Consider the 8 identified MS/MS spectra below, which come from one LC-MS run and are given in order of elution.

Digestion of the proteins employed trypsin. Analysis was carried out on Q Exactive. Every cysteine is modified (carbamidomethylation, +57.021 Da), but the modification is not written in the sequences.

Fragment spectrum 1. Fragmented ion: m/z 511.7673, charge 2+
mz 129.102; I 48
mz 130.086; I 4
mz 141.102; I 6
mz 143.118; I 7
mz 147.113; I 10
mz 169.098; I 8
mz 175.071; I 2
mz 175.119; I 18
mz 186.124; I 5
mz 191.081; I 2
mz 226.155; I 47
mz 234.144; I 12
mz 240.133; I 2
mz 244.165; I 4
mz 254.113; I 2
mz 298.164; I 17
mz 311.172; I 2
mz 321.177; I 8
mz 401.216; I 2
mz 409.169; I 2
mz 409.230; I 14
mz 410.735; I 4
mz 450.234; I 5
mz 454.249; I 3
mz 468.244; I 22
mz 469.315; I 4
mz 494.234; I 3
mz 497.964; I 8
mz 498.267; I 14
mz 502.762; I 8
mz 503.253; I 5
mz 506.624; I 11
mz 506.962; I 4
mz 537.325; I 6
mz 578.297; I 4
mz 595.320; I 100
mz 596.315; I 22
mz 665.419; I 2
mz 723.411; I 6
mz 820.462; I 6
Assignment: DSPKPPPER
Confidence in the match: 0.99
Alternative assignments: -
Modifications: none | Calculated monoisotopic mass: 1021.5193 Da | Mass error: +0.8 ppm | Bonds covered: 7 of 8 | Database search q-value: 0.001 | Order taken from the database: P7-E8
What each peak is:
mz 129.102; I 48; assignment unassigned
mz 130.086; I 4; assignment unassigned
mz 141.102; I 6; assignment unassigned
mz 143.118; I 7; assignment unassigned
mz 147.113; I 10; assignment unassigned
mz 169.098; I 8; assignment unassigned
mz 175.071; I 2; assignment a2
mz 175.119; I 18; assignment y1
mz 186.124; I 5; assignment unassigned
mz 191.081; I 2; assignment unassigned
mz 226.155; I 47; assignment PK internal
mz 234.144; I 12; assignment unassigned
mz 240.133; I 2; assignment unassigned
mz 244.165; I 4; assignment unassigned
mz 254.113; I 2; assignment unassigned
mz 298.164; I 17; assignment y5²⁺
mz 311.172; I 2; assignment unassigned
mz 321.177; I 8; assignment unassigned
mz 401.216; I 2; assignment y3
mz 409.169; I 2; assignment unassigned
mz 409.230; I 14; assignment unassigned
mz 410.735; I 4; assignment y7²⁺
mz 450.234; I 5; assignment unassigned
mz 454.249; I 3; assignment y8²⁺
mz 468.244; I 22; assignment unassigned
mz 469.315; I 4; assignment unassigned
mz 494.234; I 3; assignment unassigned
mz 497.964; I 8; assignment unassigned
mz 498.267; I 14; assignment y4
mz 502.762; I 8; assignment p-H2O²⁺
mz 503.253; I 5; assignment p-NH3²⁺
mz 506.624; I 11; assignment unassigned
mz 506.962; I 4; assignment unassigned
mz 537.325; I 6; assignment unassigned
mz 578.297; I 4; assignment y5-NH3
mz 595.320; I 100; assignment y5
mz 596.315; I 22; assignment unassigned
mz 665.419; I 2; assignment unassigned
mz 723.411; I 6; assignment y6
mz 820.462; I 6; assignment y7

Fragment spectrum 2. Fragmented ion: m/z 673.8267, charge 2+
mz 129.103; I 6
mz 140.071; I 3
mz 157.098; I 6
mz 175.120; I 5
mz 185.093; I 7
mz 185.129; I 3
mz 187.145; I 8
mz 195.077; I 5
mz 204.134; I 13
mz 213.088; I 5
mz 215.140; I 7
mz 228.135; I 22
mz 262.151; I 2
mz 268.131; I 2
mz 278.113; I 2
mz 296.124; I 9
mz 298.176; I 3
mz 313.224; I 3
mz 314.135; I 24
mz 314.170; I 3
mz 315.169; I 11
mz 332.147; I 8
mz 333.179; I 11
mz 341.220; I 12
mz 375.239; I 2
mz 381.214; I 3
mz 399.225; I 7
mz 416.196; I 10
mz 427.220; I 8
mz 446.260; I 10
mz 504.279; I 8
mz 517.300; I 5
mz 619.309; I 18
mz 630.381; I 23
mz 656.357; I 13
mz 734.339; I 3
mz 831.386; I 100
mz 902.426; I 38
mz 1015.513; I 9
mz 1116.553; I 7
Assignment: ETTLAPDDEISR
Confidence in the match: 0.99
Alternative assignments: -
Modifications: none | Calculated monoisotopic mass: 1345.6361 Da | Mass error: +2.0 ppm | Bonds covered: 10 of 11 | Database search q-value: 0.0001 | Order taken from the database: E1-T2
What each peak is:
mz 129.103; I 6; assignment unassigned
mz 140.071; I 3; assignment unassigned
mz 157.098; I 6; assignment unassigned
mz 175.120; I 5; assignment y1
mz 185.093; I 7; assignment unassigned
mz 185.129; I 3; assignment LA internal
mz 187.145; I 8; assignment TL-CO internal
mz 195.077; I 5; assignment unassigned
mz 204.134; I 13; assignment unassigned
mz 213.088; I 5; assignment b2-H2O
mz 215.140; I 7; assignment TL internal
mz 228.135; I 22; assignment unassigned
mz 262.151; I 2; assignment y2
mz 268.131; I 2; assignment unassigned
mz 278.113; I 2; assignment unassigned
mz 296.124; I 9; assignment unassigned
mz 298.176; I 3; assignment unassigned
mz 313.224; I 3; assignment unassigned
mz 314.135; I 24; assignment b3-H2O
mz 314.170; I 3; assignment unassigned
mz 315.169; I 11; assignment unassigned
mz 332.147; I 8; assignment b3
mz 333.179; I 11; assignment unassigned
mz 341.220; I 12; assignment unassigned
mz 375.239; I 2; assignment y3
mz 381.214; I 3; assignment unassigned
mz 399.225; I 7; assignment unassigned
mz 416.196; I 10; assignment y7²⁺
mz 427.220; I 8; assignment b4-H2O
mz 446.260; I 10; assignment unassigned
mz 504.279; I 8; assignment y4
mz 517.300; I 5; assignment unassigned
mz 619.309; I 18; assignment y5
mz 630.381; I 23; assignment unassigned
mz 656.357; I 13; assignment unassigned
mz 734.339; I 3; assignment y6
mz 831.386; I 100; assignment y7
mz 902.426; I 38; assignment y8
mz 1015.513; I 9; assignment y9
mz 1116.553; I 7; assignment y10

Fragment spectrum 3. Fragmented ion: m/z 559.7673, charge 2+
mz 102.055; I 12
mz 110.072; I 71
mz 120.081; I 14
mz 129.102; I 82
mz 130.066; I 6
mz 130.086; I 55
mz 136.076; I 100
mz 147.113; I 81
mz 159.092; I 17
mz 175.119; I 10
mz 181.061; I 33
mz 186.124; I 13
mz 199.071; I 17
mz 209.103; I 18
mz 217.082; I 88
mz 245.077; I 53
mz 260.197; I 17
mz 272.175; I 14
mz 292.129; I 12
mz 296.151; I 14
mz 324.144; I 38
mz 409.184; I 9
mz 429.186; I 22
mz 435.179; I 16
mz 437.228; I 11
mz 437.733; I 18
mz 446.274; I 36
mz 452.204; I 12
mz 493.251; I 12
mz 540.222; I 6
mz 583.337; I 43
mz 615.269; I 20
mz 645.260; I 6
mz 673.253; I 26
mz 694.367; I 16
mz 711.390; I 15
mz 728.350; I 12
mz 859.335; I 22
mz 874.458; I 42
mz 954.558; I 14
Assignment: DEYQHWIK
Confidence in the match: 0.99
Alternative assignments: -
Modifications: none | Calculated monoisotopic mass: 1117.5193 Da | Mass error: +0.7 ppm | Bonds covered: 6 of 7 | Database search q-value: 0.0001 | Order taken from the database: D1-E2
What each peak is:
mz 102.055; I 12; assignment immonium E
mz 110.072; I 71; assignment immonium H
mz 120.081; I 14; assignment unassigned
mz 129.102; I 82; assignment y1-H2O
mz 130.066; I 6; assignment unassigned
mz 130.086; I 55; assignment y1-NH3
mz 136.076; I 100; assignment immonium Y
mz 147.113; I 81; assignment y1
mz 159.092; I 17; assignment immonium W
mz 175.119; I 10; assignment unassigned
mz 181.061; I 33; assignment unassigned
mz 186.124; I 13; assignment unassigned
mz 199.071; I 17; assignment unassigned
mz 209.103; I 18; assignment unassigned
mz 217.082; I 88; assignment a2
mz 245.077; I 53; assignment b2
mz 260.197; I 17; assignment y2
mz 272.175; I 14; assignment unassigned
mz 292.129; I 12; assignment YQ internal
mz 296.151; I 14; assignment HW-CO internal
mz 324.144; I 38; assignment HW internal
mz 409.184; I 9; assignment unassigned
mz 429.186; I 22; assignment YQH internal
mz 435.179; I 16; assignment unassigned
mz 437.228; I 11; assignment HWI internal
mz 437.733; I 18; assignment y6²⁺
mz 446.274; I 36; assignment y3
mz 452.204; I 12; assignment QHW internal
mz 493.251; I 12; assignment y7-H2O²⁺
mz 540.222; I 6; assignment unassigned
mz 583.337; I 43; assignment y4
mz 615.269; I 20; assignment YQHW internal
mz 645.260; I 6; assignment a5
mz 673.253; I 26; assignment b5
mz 694.367; I 16; assignment y5-NH3
mz 711.390; I 15; assignment y5
mz 728.350; I 12; assignment unassigned
mz 859.335; I 22; assignment b6
mz 874.458; I 42; assignment y6
mz 954.558; I 14; assignment unassigned

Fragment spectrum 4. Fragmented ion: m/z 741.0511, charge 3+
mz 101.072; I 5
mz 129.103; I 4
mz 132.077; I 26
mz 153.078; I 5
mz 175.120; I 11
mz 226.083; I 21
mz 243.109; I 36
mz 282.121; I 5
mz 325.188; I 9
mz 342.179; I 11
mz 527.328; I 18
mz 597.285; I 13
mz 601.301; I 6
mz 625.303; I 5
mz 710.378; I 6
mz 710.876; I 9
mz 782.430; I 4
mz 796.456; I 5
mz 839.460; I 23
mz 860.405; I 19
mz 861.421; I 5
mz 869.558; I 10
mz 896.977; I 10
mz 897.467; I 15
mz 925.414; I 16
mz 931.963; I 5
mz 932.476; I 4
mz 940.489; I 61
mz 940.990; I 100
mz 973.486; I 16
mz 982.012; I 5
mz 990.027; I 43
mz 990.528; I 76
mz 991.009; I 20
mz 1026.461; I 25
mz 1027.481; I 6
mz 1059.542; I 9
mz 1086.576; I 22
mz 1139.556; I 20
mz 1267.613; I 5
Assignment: NQVSDNYYRPDLTKPALAR
Confidence in the match: 0.99
Alternative assignments: -
Modifications: none | Calculated monoisotopic mass: 2220.1287 Da | Mass error: +1.2 ppm | Bonds covered: 9 of 18 | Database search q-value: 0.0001 | Order taken from the database: N1-Q2, Y7-D11, L12-K14, P15-A16, L17-A18
What each peak is:
mz 101.072; I 5; assignment immonium Q
mz 129.103; I 4; assignment unassigned
mz 132.077; I 26; assignment unassigned
mz 153.078; I 5; assignment unassigned
mz 175.120; I 11; assignment y1
mz 226.083; I 21; assignment b2-NH3
mz 243.109; I 36; assignment b2
mz 282.121; I 5; assignment unassigned
mz 325.188; I 9; assignment unassigned
mz 342.179; I 11; assignment b3
mz 527.328; I 18; assignment y5
mz 597.285; I 13; assignment unassigned
mz 601.301; I 6; assignment unassigned
mz 625.303; I 5; assignment unassigned
mz 710.378; I 6; assignment unassigned
mz 710.876; I 9; assignment unassigned
mz 782.430; I 4; assignment y13²⁺
mz 796.456; I 5; assignment unassigned
mz 839.460; I 23; assignment y14²⁺
mz 860.405; I 19; assignment unassigned
mz 861.421; I 5; assignment unassigned
mz 869.558; I 10; assignment y8
mz 896.977; I 10; assignment y15²⁺
mz 897.467; I 15; assignment unassigned
mz 925.414; I 16; assignment unassigned
mz 931.963; I 5; assignment b16²⁺
mz 932.476; I 4; assignment unassigned
mz 940.489; I 61; assignment y16²⁺
mz 940.990; I 100; assignment y16²⁺ iso1
mz 973.486; I 16; assignment unassigned
mz 982.012; I 5; assignment unassigned
mz 990.027; I 43; assignment y17²⁺
mz 990.528; I 76; assignment y17²⁺ iso1
mz 991.009; I 20; assignment unassigned
mz 1026.461; I 25; assignment unassigned
mz 1027.481; I 6; assignment unassigned
mz 1059.542; I 9; assignment unassigned
mz 1086.576; I 22; assignment unassigned
mz 1139.556; I 20; assignment unassigned
mz 1267.613; I 5; assignment unassigned

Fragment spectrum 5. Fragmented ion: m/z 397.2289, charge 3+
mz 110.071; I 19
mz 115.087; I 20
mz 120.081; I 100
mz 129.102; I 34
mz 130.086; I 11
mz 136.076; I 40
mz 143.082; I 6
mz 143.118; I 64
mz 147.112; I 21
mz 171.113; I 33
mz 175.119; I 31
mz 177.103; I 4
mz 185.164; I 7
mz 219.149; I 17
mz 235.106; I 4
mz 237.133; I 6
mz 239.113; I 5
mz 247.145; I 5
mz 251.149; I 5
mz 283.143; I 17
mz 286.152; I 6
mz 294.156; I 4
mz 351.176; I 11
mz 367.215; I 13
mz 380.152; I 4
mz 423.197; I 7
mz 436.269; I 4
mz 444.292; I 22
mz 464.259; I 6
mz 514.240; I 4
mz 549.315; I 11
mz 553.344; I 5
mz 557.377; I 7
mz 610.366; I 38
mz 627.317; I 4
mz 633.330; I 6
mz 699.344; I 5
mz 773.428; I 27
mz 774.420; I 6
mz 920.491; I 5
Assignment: VAVFYGGVHIK
Confidence in the match: 0.99
Alternative assignments: -
Modifications: none | Calculated monoisotopic mass: 1188.6655 Da | Mass error: -0.6 ppm | Bonds covered: 6 of 10 | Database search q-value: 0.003 | Order taken from the database: V1-A2, G7-I10
What each peak is:
mz 110.071; I 19; assignment immonium H
mz 115.087; I 20; assignment unassigned
mz 120.081; I 100; assignment immonium F
mz 129.102; I 34; assignment y1-H2O
mz 130.086; I 11; assignment y1-NH3
mz 136.076; I 40; assignment immonium Y
mz 143.082; I 6; assignment unassigned
mz 143.118; I 64; assignment a2
mz 147.112; I 21; assignment y1
mz 171.113; I 33; assignment b2
mz 175.119; I 31; assignment unassigned
mz 177.103; I 4; assignment unassigned
mz 185.164; I 7; assignment unassigned
mz 219.149; I 17; assignment VF-CO internal
mz 235.106; I 4; assignment unassigned
mz 237.133; I 6; assignment VH internal
mz 239.113; I 5; assignment unassigned
mz 247.145; I 5; assignment VF internal
mz 251.149; I 5; assignment HI internal
mz 283.143; I 17; assignment unassigned
mz 286.152; I 6; assignment unassigned
mz 294.156; I 4; assignment GVH internal
mz 351.176; I 11; assignment GGVH internal
mz 367.215; I 13; assignment unassigned
mz 380.152; I 4; assignment unassigned
mz 423.197; I 7; assignment unassigned
mz 436.269; I 4; assignment unassigned
mz 444.292; I 22; assignment unassigned
mz 464.259; I 6; assignment unassigned
mz 514.240; I 4; assignment unassigned
mz 549.315; I 11; assignment unassigned
mz 553.344; I 5; assignment y5
mz 557.377; I 7; assignment unassigned
mz 610.366; I 38; assignment y6
mz 627.317; I 4; assignment unassigned
mz 633.330; I 6; assignment unassigned
mz 699.344; I 5; assignment unassigned
mz 773.428; I 27; assignment y7
mz 774.420; I 6; assignment unassigned
mz 920.491; I 5; assignment y8

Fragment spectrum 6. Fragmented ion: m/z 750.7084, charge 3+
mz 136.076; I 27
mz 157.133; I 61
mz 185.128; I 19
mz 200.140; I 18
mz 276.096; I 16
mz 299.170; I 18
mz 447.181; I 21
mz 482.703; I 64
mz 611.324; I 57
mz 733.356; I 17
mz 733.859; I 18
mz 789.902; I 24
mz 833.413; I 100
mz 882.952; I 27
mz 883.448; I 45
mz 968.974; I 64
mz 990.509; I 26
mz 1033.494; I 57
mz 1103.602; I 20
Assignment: ALEGDVSLEDLNEGVRPGHSR
Confidence in the match: 0.90
Alternative assignments: -
Modifications: none | Calculated monoisotopic mass: 2249.1036 Da | Mass error: -0.1 ppm | Bonds covered: 7 of 20 | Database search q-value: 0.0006 | Order taken from the database: A1-L2, G4-D5, E9-D10, L11-R21
What each peak is:
mz 136.076; I 27; assignment unassigned
mz 157.133; I 61; assignment a2
mz 185.128; I 19; assignment b2
mz 200.140; I 18; assignment unassigned
mz 276.096; I 16; assignment unassigned
mz 299.170; I 18; assignment unassigned
mz 447.181; I 21; assignment unassigned
mz 482.703; I 64; assignment unassigned
mz 611.324; I 57; assignment y11²⁺
mz 733.356; I 17; assignment y13²⁺
mz 733.859; I 18; assignment y13²⁺ iso1
mz 789.902; I 24; assignment y14²⁺
mz 833.413; I 100; assignment y15²⁺
mz 882.952; I 27; assignment y16²⁺
mz 883.448; I 45; assignment y16²⁺ iso1
mz 968.974; I 64; assignment y18²⁺
mz 990.509; I 26; assignment unassigned
mz 1033.494; I 57; assignment y19²⁺
mz 1103.602; I 20; assignment unassigned

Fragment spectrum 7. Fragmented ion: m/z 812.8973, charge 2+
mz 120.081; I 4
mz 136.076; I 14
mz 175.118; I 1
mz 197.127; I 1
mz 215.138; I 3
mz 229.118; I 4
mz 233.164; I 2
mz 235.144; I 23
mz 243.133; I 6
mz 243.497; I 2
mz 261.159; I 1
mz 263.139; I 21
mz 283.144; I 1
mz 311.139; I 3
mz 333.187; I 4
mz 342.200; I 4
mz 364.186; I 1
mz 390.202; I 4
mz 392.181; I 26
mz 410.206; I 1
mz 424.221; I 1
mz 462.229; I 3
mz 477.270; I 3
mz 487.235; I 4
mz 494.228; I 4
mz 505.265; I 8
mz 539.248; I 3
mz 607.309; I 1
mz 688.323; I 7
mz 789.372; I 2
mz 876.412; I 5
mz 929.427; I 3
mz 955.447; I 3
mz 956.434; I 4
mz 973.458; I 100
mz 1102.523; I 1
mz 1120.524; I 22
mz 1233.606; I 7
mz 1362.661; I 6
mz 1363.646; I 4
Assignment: YVELFPSTPEEASR
Confidence in the match: 0.99
Alternative assignments: -
Modifications: none | Calculated monoisotopic mass: 1623.7781 Da | Mass error: +1.2 ppm | Bonds covered: 11 of 13 | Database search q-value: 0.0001 | Order taken from the database: Y1-V2, P9-E10
What each peak is:
mz 120.081; I 4; assignment immonium F
mz 136.076; I 14; assignment immonium Y
mz 175.118; I 1; assignment y1
mz 197.127; I 1; assignment unassigned
mz 215.138; I 3; assignment EL-CO internal
mz 229.118; I 4; assignment VE internal
mz 233.164; I 2; assignment LF-CO internal
mz 235.144; I 23; assignment a2
mz 243.133; I 6; assignment EL internal
mz 243.497; I 2; assignment unassigned
mz 261.159; I 1; assignment LF internal
mz 263.139; I 21; assignment b2
mz 283.144; I 1; assignment unassigned
mz 311.139; I 3; assignment unassigned
mz 333.187; I 4; assignment y3
mz 342.200; I 4; assignment VEL internal
mz 364.186; I 1; assignment a3
mz 390.202; I 4; assignment ELF internal
mz 392.181; I 26; assignment b3
mz 410.206; I 1; assignment unassigned
mz 424.221; I 1; assignment unassigned
mz 462.229; I 3; assignment y4
mz 477.270; I 3; assignment a4
mz 487.235; I 4; assignment y9²⁺
mz 494.228; I 4; assignment unassigned
mz 505.265; I 8; assignment b4
mz 539.248; I 3; assignment unassigned
mz 607.309; I 1; assignment unassigned
mz 688.323; I 7; assignment y6
mz 789.372; I 2; assignment y7
mz 876.412; I 5; assignment y8
mz 929.427; I 3; assignment unassigned
mz 955.447; I 3; assignment y9-H2O
mz 956.434; I 4; assignment y9-NH3
mz 973.458; I 100; assignment y9
mz 1102.523; I 1; assignment y10-H2O
mz 1120.524; I 22; assignment y10
mz 1233.606; I 7; assignment y11
mz 1362.661; I 6; assignment y12
mz 1363.646; I 4; assignment b12

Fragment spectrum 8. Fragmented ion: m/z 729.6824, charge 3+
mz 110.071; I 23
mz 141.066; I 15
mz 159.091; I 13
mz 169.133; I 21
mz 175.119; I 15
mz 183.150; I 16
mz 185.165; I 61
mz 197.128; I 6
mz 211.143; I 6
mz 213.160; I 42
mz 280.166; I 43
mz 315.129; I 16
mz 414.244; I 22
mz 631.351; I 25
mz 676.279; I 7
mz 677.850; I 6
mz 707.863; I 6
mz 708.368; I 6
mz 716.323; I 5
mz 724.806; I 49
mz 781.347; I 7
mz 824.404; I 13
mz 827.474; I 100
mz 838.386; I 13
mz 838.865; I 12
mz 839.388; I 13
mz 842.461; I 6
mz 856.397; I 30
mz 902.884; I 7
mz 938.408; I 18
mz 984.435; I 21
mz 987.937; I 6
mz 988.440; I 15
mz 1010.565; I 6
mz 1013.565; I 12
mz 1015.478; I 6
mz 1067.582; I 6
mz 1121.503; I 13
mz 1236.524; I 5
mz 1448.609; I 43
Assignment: IVVAENLPDDHCYQNLMR
Confidence in the match: 0.99
Alternative assignments: -
Modifications: only the fixed ones | Calculated monoisotopic mass: 2186.0249 Da | Mass error: +0.2 ppm | Bonds covered: 11 of 17 | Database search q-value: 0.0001 | Order taken from the database: I1-V2, E5-N6, Y13-M17
What each peak is:
mz 110.071; I 23; assignment immonium H
mz 141.066; I 15; assignment unassigned
mz 159.091; I 13; assignment unassigned
mz 169.133; I 21; assignment unassigned
mz 175.119; I 15; assignment y1
mz 183.150; I 16; assignment LP-CO internal
mz 185.165; I 61; assignment a2
mz 197.128; I 6; assignment unassigned
mz 211.143; I 6; assignment LP internal
mz 213.160; I 42; assignment b2
mz 280.166; I 43; assignment unassigned
mz 315.129; I 16; assignment AEN internal
mz 414.244; I 22; assignment unassigned
mz 631.351; I 25; assignment unassigned
mz 676.279; I 7; assignment y10²⁺
mz 677.850; I 6; assignment unassigned
mz 707.863; I 6; assignment unassigned
mz 708.368; I 6; assignment unassigned
mz 716.323; I 5; assignment unassigned
mz 724.806; I 49; assignment y11²⁺
mz 781.347; I 7; assignment y12²⁺
mz 824.404; I 13; assignment y6
mz 827.474; I 100; assignment unassigned
mz 838.386; I 13; assignment unassigned
mz 838.865; I 12; assignment unassigned
mz 839.388; I 13; assignment unassigned
mz 842.461; I 6; assignment unassigned
mz 856.397; I 30; assignment unassigned
mz 902.884; I 7; assignment y14²⁺
mz 938.408; I 18; assignment y15²⁺
mz 984.435; I 21; assignment y7
mz 987.937; I 6; assignment y16²⁺
mz 988.440; I 15; assignment y16²⁺ iso1
mz 1010.565; I 6; assignment unassigned
mz 1013.565; I 12; assignment unassigned
mz 1015.478; I 6; assignment unassigned
mz 1067.582; I 6; assignment unassigned
mz 1121.503; I 13; assignment y8
mz 1236.524; I 5; assignment y9
mz 1448.609; I 43; assignment y11